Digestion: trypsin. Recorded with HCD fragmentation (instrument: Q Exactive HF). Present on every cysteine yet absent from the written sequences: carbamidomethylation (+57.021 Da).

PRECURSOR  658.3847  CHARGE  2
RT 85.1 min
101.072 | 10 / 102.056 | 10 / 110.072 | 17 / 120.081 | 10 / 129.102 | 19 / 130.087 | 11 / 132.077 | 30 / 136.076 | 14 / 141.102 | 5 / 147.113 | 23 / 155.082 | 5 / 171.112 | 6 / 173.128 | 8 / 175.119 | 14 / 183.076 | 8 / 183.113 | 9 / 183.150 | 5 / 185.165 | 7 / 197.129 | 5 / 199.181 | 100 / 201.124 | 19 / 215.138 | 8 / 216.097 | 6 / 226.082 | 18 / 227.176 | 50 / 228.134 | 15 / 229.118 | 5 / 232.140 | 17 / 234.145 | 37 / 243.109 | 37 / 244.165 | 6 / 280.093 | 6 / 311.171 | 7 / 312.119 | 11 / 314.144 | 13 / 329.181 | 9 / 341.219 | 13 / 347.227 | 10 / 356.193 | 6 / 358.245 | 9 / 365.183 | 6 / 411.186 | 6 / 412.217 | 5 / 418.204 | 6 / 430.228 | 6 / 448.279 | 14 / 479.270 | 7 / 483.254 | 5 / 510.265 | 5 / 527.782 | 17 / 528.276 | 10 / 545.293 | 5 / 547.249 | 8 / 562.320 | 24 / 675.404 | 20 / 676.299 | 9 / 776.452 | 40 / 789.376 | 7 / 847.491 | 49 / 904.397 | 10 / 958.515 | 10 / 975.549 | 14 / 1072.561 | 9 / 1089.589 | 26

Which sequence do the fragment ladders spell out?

Charge 2+ and m/z 658.3847 put the neutral mass of the precursor at 1314.755 Da.

The y ions, taken from the C-terminus, build up from water plus a proton (19.018):
y1 147.113: +128.095 = K
y2 234.145: +87.032 = S
y3 347.227: +113.082 = L/I
y4 448.279: +101.052 = T
y5 562.320: +114.041 = N
y6 675.404: +113.084 = L/I
y7 776.452: +101.048 = T
y8 847.491: +71.039 = A
y9 975.549: +128.058 = Q
y10 1089.589: +114.040 = N
MH+ minus the last y ion: 226.17 = a mass that would fit L/I + L/I

Start at 1.007 (a proton) and follow the b series from the N-terminus:
b2 227.176: +226.169 = a mass that would fit L/I + L/I
b3 341.219: +114.043 = N

Together the steps give [226.169 Da]NQATLNTLSK, with each open stretch written as its mass. Any L could be I.

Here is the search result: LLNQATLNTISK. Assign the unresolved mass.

Gap 226.169 -> LL (226.168)
Total: 1314.751 Da calculated, 1314.755 Da from the precursor.

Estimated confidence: 0.99
Marked peaks: 101.072 [imm. Q] | 129.102 [y1-H2O] | 130.087 [y1-NH3] | 147.113 [y1] | 173.128 [internal IS-CO] | 183.113 [internal IS-H2O] | 197.129 [internal TL-H2O] | 199.181 [a2] | 201.124 [internal IS] | 215.138 [internal TL] | 216.097 [internal NT] | 227.176 [b2] | 228.134 [internal LN] | 234.145 [y2] | 243.109 [internal NQ] | 311.171 [internal TLN-H2O] | 314.144 [internal NQA] | 329.181 [internal TLN] | 341.219 [b3] | 347.227 [y3] | 356.193 [internal LNQ] | 430.228 [internal TLNT] | 448.279 [y4] | 479.270 [y9-H2O++] | 562.320 [y5] | 675.404 [y6] | 776.452 [y7] | 847.491 [y8] | 958.515 [y9-NH3] | 975.549 [y9] | 1072.561 [y10-NH3] | 1089.589 [y10]